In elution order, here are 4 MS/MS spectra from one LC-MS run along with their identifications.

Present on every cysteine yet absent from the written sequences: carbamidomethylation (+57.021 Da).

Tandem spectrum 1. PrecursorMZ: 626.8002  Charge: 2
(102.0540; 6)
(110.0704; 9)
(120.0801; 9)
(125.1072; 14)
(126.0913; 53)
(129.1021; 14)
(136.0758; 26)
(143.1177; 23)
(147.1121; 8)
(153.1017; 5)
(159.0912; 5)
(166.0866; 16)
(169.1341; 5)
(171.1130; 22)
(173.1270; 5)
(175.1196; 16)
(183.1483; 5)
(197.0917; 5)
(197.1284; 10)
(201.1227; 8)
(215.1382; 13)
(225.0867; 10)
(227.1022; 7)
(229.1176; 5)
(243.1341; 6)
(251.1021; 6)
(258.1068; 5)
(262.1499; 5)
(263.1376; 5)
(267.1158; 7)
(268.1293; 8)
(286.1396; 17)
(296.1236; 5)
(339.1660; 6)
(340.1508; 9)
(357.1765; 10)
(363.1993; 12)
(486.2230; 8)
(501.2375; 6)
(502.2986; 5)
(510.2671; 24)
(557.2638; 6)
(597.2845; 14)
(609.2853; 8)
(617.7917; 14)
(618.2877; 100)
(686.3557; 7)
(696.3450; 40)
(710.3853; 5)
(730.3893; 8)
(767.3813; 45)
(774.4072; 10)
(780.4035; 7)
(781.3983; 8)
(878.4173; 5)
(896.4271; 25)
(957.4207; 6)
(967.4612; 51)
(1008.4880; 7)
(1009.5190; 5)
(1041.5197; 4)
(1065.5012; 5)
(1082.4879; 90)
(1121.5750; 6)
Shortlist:
  (+42.01)-KDAEAWFTSR (near certain, 99%)
Molecular formula: C56H81N15O18
Protein: Keratin, type I cytoskeletal 19 (KRT19, P08727)
Organism: Homo sapiens
Order taken from the database: none
Ions assigned:
(102.0540; 6) (immonium E)
(110.0704; 9) (?)
(120.0801; 9) (immonium F)
(125.1072; 14) (?)
(126.0913; 53) (?)
(129.1021; 14) (?)
(136.0758; 26) (?)
(143.1177; 23) (a_1)
(147.1121; 8) (?)
(153.1017; 5) (?)
(159.0912; 5) (immonium W)
(166.0866; 16) (?)
(169.1341; 5) (?)
(171.1130; 22) (b_1)
(173.1270; 5) (?)
(175.1196; 16) (y_1)
(183.1483; 5) (?)
(197.0917; 5) (?)
(197.1284; 10) (?)
(201.1227; 8) (?)
(215.1382; 13) (?)
(225.0867; 10) (?)
(227.1022; 7) (?)
(229.1176; 5) (?)
(243.1341; 6) (?)
(251.1021; 6) (?)
(258.1068; 5) (?)
(262.1499; 5) (y_2)
(263.1376; 5) (?)
(267.1158; 7) (?)
(268.1293; 8) (b_2-H2O)
(286.1396; 17) (b_2)
(296.1236; 5) (?)
(339.1660; 6) (b_3-H2O)
(340.1508; 9) (b_3-NH3)
(357.1765; 10) (b_3)
(363.1993; 12) (y_3)
(486.2230; 8) (b_4)
(501.2375; 6) (?)
(502.2986; 5) (?)
(510.2671; 24) (y_4)
(557.2638; 6) (b_5)
(597.2845; 14) (?)
(609.2853; 8) (?)
(617.7917; 14) (precursor-H2O²⁺)
(618.2877; 100) (precursor-NH3²⁺)
(686.3557; 7) (?)
(696.3450; 40) (y_5)
(710.3853; 5) (?)
(730.3893; 8) (?)
(767.3813; 45) (y_6)
(774.4072; 10) (?)
(780.4035; 7) (?)
(781.3983; 8) (?)
(878.4173; 5) (y_7-H2O)
(896.4271; 25) (y_7)
(957.4207; 6) (?)
(967.4612; 51) (y_8)
(1008.4880; 7) (?)
(1009.5190; 5) (?)
(1041.5197; 4) (?)
(1065.5012; 5) (?)
(1082.4879; 90) (y_9)
(1121.5750; 6) (?)

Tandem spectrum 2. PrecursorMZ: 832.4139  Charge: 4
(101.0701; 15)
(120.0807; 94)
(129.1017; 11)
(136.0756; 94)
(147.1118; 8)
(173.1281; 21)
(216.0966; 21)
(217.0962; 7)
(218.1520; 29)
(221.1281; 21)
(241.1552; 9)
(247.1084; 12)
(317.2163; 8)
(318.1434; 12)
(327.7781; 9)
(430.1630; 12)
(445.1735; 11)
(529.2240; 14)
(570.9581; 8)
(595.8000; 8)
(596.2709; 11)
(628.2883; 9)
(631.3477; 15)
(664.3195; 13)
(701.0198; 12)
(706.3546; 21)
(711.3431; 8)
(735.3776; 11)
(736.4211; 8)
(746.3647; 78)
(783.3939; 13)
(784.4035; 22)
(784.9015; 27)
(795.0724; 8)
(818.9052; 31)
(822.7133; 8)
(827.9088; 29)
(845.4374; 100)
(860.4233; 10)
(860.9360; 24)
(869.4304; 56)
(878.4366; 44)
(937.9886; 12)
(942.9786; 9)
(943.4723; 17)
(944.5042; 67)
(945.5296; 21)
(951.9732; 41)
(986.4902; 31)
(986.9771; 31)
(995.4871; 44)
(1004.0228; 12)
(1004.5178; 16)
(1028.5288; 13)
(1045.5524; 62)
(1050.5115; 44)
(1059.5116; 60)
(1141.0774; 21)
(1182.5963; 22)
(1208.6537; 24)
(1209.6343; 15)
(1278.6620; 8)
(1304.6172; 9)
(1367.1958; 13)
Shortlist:
  FTCSGKPIHHFVGVSTFSQYTVVDENAVAK selected as M+1 (very likely, 90%)
Molecular formula: C150H225N39O45S
Protein: Alcohol dehydrogenase 1C (ADH1C, P00326)
Organism: Homo sapiens
Order taken from the database: F1-V12, G13-V14, E25-A27
Ions assigned:
(101.0701; 15) (immonium Q)
(120.0807; 94) (immonium F)
(129.1017; 11) (y_1-H2O)
(136.0756; 94) (immonium Y)
(147.1118; 8) (y_1)
(173.1281; 21) (?)
(216.0966; 21) (internal-SQ)
(217.0962; 7) (?)
(218.1520; 29) (y_2)
(221.1281; 21) (a_2)
(241.1552; 9) (?)
(247.1084; 12) (?)
(317.2163; 8) (y_3)
(318.1434; 12) (?)
(327.7781; 9) (?)
(430.1630; 12) (?)
(445.1735; 11) (?)
(529.2240; 14) (?)
(570.9581; 8) (?)
(595.8000; 8) (y_11-H2O²⁺)
(596.2709; 11) (?)
(628.2883; 9) (?)
(631.3477; 15) (y_6)
(664.3195; 13) (?)
(701.0198; 12) (?)
(706.3546; 21) (b_12²⁺)
(711.3431; 8) (?)
(735.3776; 11) (?)
(736.4211; 8) (?)
(746.3647; 78) (y_7)
(783.3939; 13) (?)
(784.4035; 22) (b_14²⁺)
(784.9015; 27) (b_14²⁺ 13C)
(795.0724; 8) (?)
(818.9052; 31) (b_15-H2O²⁺)
(822.7133; 8) (?)
(827.9088; 29) (b_15²⁺)
(845.4374; 100) (y_8)
(860.4233; 10) (?)
(860.9360; 24) (?)
(869.4304; 56) (b_16-H2O²⁺)
(878.4366; 44) (b_16²⁺)
(937.9886; 12) (?)
(942.9786; 9) (b_17-H2O²⁺)
(943.4723; 17) (b_17-NH3²⁺)
(944.5042; 67) (y_9)
(945.5296; 21) (?)
(951.9732; 41) (b_17²⁺)
(986.4902; 31) (b_18-H2O²⁺)
(986.9771; 31) (b_18-NH3²⁺)
(995.4871; 44) (b_18²⁺)
(1004.0228; 12) (?)
(1004.5178; 16) (?)
(1028.5288; 13) (y_10-NH3)
(1045.5524; 62) (y_10)
(1050.5115; 44) (b_19-H2O²⁺)
(1059.5116; 60) (b_19²⁺)
(1141.0774; 21) (y_21-NH3²⁺)
(1182.5963; 22) (?)
(1208.6537; 24) (?)
(1209.6343; 15) (?)
(1278.6620; 8) (?)
(1304.6172; 9) (?)
(1367.1958; 13) (?)

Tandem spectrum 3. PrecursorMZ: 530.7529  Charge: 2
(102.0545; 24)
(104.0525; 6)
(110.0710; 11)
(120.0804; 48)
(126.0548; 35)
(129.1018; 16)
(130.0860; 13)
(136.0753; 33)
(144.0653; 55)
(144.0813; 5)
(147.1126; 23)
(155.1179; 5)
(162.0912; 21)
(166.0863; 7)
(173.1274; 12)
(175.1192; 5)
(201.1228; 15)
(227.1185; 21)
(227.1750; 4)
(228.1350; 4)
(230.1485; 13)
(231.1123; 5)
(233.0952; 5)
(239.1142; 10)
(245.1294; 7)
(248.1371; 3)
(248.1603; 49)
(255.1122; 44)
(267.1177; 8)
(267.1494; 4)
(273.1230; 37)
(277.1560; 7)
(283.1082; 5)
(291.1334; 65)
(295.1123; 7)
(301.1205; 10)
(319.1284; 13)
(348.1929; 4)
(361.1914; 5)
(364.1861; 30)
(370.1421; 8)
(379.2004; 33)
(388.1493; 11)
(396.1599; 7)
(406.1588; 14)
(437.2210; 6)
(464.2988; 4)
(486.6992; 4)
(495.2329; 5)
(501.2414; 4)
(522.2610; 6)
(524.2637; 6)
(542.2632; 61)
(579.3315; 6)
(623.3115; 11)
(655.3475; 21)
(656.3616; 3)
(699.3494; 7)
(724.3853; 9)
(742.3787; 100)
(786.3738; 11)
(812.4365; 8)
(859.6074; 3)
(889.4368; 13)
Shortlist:
  (+42.01)-EFSIYMTK (near certain, 99%)
Molecular formula: C49H73N9O15S
Protein: Aspartate aminotransferase, mitochondrial (GOT2, P00505)
Organism: Homo sapiens
Order taken from the database: E1-F2
Ions assigned:
(102.0545; 24) (immonium E)
(104.0525; 6) (immonium M)
(110.0710; 11) (?)
(120.0804; 48) (immonium F)
(126.0548; 35) (?)
(129.1018; 16) (y_1-H2O)
(130.0860; 13) (y_1-NH3)
(136.0753; 33) (immonium Y)
(144.0653; 55) (a_1)
(144.0813; 5) (?)
(147.1126; 23) (y_1)
(155.1179; 5) (?)
(162.0912; 21) (?)
(166.0863; 7) (?)
(173.1274; 12) (internal-SI-CO)
(175.1192; 5) (?)
(201.1228; 15) (internal-SI)
(227.1185; 21) (?)
(227.1750; 4) (?)
(228.1350; 4) (?)
(230.1485; 13) (y_2-H2O)
(231.1123; 5) (?)
(233.0952; 5) (internal-MT)
(239.1142; 10) (?)
(245.1294; 7) (?)
(248.1371; 3) (?)
(248.1603; 49) (y_2)
(255.1122; 44) (?)
(267.1177; 8) (internal-YM-CO)
(267.1494; 4) (?)
(273.1230; 37) (?)
(277.1560; 7) (internal-IY)
(283.1082; 5) (?)
(291.1334; 65) (a_2)
(295.1123; 7) (internal-YM)
(301.1205; 10) (b_2-H2O)
(319.1284; 13) (b_2)
(348.1929; 4) (internal-FSI)
(361.1914; 5) (y_3-H2O)
(364.1861; 30) (internal-SIY)
(370.1421; 8) (?)
(379.2004; 33) (y_3)
(388.1493; 11) (b_3-H2O)
(396.1599; 7) (internal-YMT)
(406.1588; 14) (b_3)
(437.2210; 6) (?)
(464.2988; 4) (?)
(486.6992; 4) (?)
(495.2329; 5) (?)
(501.2414; 4) (?)
(522.2610; 6) (?)
(524.2637; 6) (?)
(542.2632; 61) (y_4)
(579.3315; 6) (?)
(623.3115; 11) (?)
(655.3475; 21) (y_5)
(656.3616; 3) (?)
(699.3494; 7) (?)
(724.3853; 9) (?)
(742.3787; 100) (y_6)
(786.3738; 11) (?)
(812.4365; 8) (?)
(859.6074; 3) (?)
(889.4368; 13) (?)

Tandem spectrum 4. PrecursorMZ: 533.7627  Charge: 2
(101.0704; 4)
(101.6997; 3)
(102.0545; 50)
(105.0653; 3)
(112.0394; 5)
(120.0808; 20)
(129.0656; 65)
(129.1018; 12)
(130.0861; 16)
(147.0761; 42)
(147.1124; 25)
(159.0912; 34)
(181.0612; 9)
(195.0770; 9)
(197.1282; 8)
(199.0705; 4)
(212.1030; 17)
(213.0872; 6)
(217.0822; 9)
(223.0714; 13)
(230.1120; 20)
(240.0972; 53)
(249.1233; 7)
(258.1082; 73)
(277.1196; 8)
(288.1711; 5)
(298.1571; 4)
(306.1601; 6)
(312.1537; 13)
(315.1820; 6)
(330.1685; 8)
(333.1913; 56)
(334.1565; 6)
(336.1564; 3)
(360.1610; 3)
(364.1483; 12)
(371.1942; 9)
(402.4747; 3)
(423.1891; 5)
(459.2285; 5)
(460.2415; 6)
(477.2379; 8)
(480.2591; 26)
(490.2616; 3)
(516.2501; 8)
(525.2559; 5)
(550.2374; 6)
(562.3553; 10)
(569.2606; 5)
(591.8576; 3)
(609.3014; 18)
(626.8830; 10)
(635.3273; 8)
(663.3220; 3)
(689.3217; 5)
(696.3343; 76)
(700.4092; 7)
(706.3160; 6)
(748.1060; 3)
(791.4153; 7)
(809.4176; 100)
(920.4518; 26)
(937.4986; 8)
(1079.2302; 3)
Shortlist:
  (+42.01)-SQLSEFWK (near certain, 99%)
Molecular formula: C50H71N11O15
Protein: Cathepsin E (CTSE, P14091)
Organism: Homo sapiens
Order taken from the database: S1-Q2
Ions assigned:
(101.0704; 4) (immonium Q)
(101.6997; 3) (?)
(102.0545; 50) (a_1)
(105.0653; 3) (?)
(112.0394; 5) (?)
(120.0808; 20) (immonium F)
(129.0656; 65) (?)
(129.1018; 12) (y_1-H2O)
(130.0861; 16) (y_1-NH3)
(147.0761; 42) (?)
(147.1124; 25) (y_1)
(159.0912; 34) (immonium W)
(181.0612; 9) (?)
(195.0770; 9) (?)
(197.1282; 8) (?)
(199.0705; 4) (internal-SE-H2O)
(212.1030; 17) (?)
(213.0872; 6) (?)
(217.0822; 9) (internal-SE)
(223.0714; 13) (?)
(230.1120; 20) (a_2)
(240.0972; 53) (b_2-H2O)
(249.1233; 7) (internal-EF-CO)
(258.1082; 73) (b_2)
(277.1196; 8) (internal-EF)
(288.1711; 5) (?)
(298.1571; 4) (?)
(306.1601; 6) (internal-FW-CO)
(312.1537; 13) (?)
(315.1820; 6) (y_2-H2O)
(330.1685; 8) (?)
(333.1913; 56) (y_2)
(334.1565; 6) (internal-FW)
(336.1564; 3) (?)
(360.1610; 3) (?)
(364.1483; 12) (internal-SEF)
(371.1942; 9) (b_3)
(402.4747; 3) (?)
(423.1891; 5) (?)
(459.2285; 5) (?)
(460.2415; 6) (?)
(477.2379; 8) (?)
(480.2591; 26) (y_3)
(490.2616; 3) (?)
(516.2501; 8) (?)
(525.2559; 5) (?)
(550.2374; 6) (?)
(562.3553; 10) (?)
(569.2606; 5) (b_5-H2O)
(591.8576; 3) (?)
(609.3014; 18) (y_4)
(626.8830; 10) (?)
(635.3273; 8) (?)
(663.3220; 3) (?)
(689.3217; 5) (?)
(696.3343; 76) (y_5)
(700.4092; 7) (?)
(706.3160; 6) (?)
(748.1060; 3) (?)
(791.4153; 7) (?)
(809.4176; 100) (y_6)
(920.4518; 26) (y_7-NH3)
(937.4986; 8) (?)
(1079.2302; 3) (?)

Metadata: Biological source: Homo sapiens. Enzyme: trypsin. MS/MS fragmentation: HCD.